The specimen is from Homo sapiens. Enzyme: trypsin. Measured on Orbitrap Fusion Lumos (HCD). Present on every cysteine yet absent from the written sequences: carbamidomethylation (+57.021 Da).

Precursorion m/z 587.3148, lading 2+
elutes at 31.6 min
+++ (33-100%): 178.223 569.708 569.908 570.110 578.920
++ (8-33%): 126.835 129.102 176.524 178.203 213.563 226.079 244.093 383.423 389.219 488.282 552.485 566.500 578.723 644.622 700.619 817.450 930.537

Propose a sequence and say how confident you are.
ENLSK[GG]VNQK [99%]

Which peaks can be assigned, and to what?
129.10 = y1-H2O | 226.08 = b2-H2O | 244.09 = b2 | 389.22 = y3 | 488.28 = y4 | 817.45 = y6 | 930.54 = y7

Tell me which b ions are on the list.
b2.

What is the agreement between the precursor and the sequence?
Against the calculated m/z of 587.3148, the error is +0.1 ppm.